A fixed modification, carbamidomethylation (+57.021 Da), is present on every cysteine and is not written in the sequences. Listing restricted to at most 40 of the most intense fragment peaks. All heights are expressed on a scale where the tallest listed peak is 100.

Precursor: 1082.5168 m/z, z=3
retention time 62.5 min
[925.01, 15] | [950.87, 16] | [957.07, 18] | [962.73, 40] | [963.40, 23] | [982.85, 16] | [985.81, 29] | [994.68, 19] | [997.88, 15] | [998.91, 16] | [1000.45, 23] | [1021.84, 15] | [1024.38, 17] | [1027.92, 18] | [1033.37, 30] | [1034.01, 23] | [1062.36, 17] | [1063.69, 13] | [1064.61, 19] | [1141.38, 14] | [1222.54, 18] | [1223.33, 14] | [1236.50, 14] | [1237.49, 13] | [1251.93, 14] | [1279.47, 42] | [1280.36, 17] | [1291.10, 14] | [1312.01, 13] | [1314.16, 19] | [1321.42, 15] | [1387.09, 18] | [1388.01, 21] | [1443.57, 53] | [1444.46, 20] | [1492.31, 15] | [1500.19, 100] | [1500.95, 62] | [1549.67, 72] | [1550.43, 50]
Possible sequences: {"YYSKFSAMDSAIQKMN[+0.9840]EQASYLSQLLVQ at M+1": "75%", "YYSKFSAMDSAIQ[+0.9840]KMNEQASYLSQLLVQ at M+1": "15%"}
From protein: Flagellar hook-associated protein 2 (fliD, P39738) | Location: 471-498 | Species: Bacillus subtilis | Precursor neutral mass: 3244.529 Da (M+1 peak)
Explained peaks (first sequence):
  962.73 b25+++
  963.40 y8
  998.91 b17++
  1062.36 b18++
  1141.38 b20++
  1279.47 b22++
  1314.16 b23-H2O++
  1387.09 b24++
  1443.57 b25++
  1500.19 b26++
  1549.67 b27++

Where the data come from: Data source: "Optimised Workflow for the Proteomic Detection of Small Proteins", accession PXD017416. Sample origin: Bacillus subtilis subsp. subtilis str. 168. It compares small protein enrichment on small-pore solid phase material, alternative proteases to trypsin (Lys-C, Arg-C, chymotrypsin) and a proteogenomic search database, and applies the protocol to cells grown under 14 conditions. Conditions of this sample: strain: 168 trp+; material: cells (intracellular proteins); extract: Arg-C digest; method: LTQ Orbitrap Elite, CID. The proteins were cleaved with trypsin. Spectra were acquired by CID fragmentation. Low-resolution MS/MS; allow 0.5 m/z on fragment masses.